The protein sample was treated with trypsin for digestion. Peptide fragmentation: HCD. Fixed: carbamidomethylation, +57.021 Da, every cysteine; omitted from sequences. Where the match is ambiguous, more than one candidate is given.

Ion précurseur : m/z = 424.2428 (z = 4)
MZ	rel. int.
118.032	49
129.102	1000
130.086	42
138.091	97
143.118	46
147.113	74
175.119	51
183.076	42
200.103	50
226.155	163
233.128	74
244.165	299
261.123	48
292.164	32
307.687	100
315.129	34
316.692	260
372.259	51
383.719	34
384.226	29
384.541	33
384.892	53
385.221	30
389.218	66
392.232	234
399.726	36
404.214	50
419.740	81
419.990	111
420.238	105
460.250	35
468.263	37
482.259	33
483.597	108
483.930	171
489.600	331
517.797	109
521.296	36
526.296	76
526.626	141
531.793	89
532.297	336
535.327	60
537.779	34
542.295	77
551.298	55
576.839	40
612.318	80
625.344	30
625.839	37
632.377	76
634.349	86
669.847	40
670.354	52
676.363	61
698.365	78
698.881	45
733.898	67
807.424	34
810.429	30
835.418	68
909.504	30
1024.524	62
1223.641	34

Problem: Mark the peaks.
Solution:
- 147.11: y1 +K
- 244.17: y2 +P
- 372.26: y3 +K
- 535.33: y4 +Y
- 632.38: y5 +P
- 316.69: y5²⁺
- 576.84: y9²⁺
- 384.89: y9³⁺
- 634.35: y10²⁺ +D
- 733.90: y12²⁺ +AQ
- 489.60: y12³⁺
- 532.30: y13³⁺ +K
- 542.30: b5
- 531.79: b9²⁺
- 129.10: y1-H2O
- 130.09: y1-NH3
- 226.16: y2-H2O
- 625.34: y10-H2O²⁺
- 625.84: y10-NH3²⁺
- 419.74: precursor-H2O⁴⁺
- 419.99: precursor-NH3⁴⁺
- 315.13: internal AQD
- 389.22: internal PYK
- 521.30: internal VQRH
- 420.24: precursor-NH3⁴⁺ 13C

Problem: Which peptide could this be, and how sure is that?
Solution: VKAQDVQRHPYKPK, 0.99